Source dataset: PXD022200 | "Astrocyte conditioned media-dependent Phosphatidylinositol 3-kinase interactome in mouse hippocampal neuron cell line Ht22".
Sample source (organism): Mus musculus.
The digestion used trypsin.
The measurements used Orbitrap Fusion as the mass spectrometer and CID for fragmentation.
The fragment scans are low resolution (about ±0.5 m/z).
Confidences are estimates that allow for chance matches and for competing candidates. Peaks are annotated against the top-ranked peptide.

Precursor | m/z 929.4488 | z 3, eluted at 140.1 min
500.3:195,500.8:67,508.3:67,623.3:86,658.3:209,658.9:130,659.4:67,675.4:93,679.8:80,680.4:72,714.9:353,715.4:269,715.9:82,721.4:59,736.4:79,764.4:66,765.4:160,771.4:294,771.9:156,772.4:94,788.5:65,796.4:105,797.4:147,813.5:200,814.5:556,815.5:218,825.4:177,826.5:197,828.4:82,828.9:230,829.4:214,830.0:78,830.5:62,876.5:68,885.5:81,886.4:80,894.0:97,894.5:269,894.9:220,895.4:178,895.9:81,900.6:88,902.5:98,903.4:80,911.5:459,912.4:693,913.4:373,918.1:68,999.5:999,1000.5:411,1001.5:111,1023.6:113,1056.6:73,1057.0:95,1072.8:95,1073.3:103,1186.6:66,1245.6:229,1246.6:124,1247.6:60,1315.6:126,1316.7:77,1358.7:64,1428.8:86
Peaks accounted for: 675.4 [y5]; 500.8 [y8^2]; 1245.6 [y10]; 623.3 [y10^2]; 1358.7 [y11]; 679.8 [y11^2]; 736.4 [y12^2]; 876.5 [b5]; 1023.6 [b6]; 1186.6 [b7]; 1315.6 [b8]; 1428.8 [b9]; 714.9 [b9^2]; 828.9 [b11^2]; 894.0 [b12^2]; 1056.6 [b15^2]; 658.3 [y5-NH3 or b8^2]; 771.4 [b10^2 or y6-NH3]; 1246.6 [y10 iso1]; 1316.7 [b8 iso1]
Potential peptides:
1) (+304.21)-EQQN(+0.98)AFYEILNMPN(+0.98)LNEEQR, probability 20%
2) (+304.21)-EQQN(+0.98)AFYEILN(+0.98)MPNLNEEQR, probability 20%
3) (+304.21)-EQ(+0.98)QNAFYEILNMPN(+0.98)LNEEQR, probability 10%
4) (+304.21)-EQQ(+0.98)NAFYEILNMPN(+0.98)LNEEQR, probability 10%
Too few site-determining ions to place the modification firmly.